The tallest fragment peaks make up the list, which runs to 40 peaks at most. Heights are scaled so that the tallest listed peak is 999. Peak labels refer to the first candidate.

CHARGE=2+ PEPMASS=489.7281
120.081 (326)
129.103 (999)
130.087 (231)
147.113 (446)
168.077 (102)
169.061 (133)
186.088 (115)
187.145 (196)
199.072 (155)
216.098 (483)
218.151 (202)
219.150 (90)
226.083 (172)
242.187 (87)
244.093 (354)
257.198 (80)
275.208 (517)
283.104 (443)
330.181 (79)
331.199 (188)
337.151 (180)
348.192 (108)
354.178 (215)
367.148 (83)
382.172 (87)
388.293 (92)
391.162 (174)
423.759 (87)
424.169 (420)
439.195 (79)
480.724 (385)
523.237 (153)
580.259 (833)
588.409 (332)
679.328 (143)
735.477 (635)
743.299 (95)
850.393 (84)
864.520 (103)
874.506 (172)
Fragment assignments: y1 +K at 147.113, y2 +A at 218.151, y3 +C[+45.9877] at 367.148, y4 +G at 424.169, y5 +V at 523.237, y6 +G at 580.259, y7 +V at 679.328, y9 +GN at 850.393, b2 +QG at 186.088, y1-H2O at 129.103, y1-NH3 at 130.087, b2-H2O at 168.077, b2-NH3 at 169.061, b3-NH3 at 283.104, b4-NH3 at 382.172, b5-NH3 at 439.195, b8-H2O at 743.299, precursor-H2O^2 at 480.724
Suggested sequence: QGNVGVGC[+45.9877]AK
Match probability: 0.99
Not ruled out: none found
PTMs: methylthio (MMTS) blocking on C8
Mass error: -0.6 ppm
Cleavages seen: 9 of 9
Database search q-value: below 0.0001
Neutral mass: 977.442 Da
Residues whose order the peaks leave open: none

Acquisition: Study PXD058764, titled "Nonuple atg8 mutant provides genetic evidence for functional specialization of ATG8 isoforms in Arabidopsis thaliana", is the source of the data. This sample is of Arabidopsis thaliana origin. Recorded for this sample: strain: Col-0; material: seedlings, 7-day-old; extract: streptavidin pull-down of biotinylated proteins, on-bead trypsin digest. The sample was digested using trypsin. Fragmentation was carried out by HCD, with Orbitrap Exploris 480 as the instrument.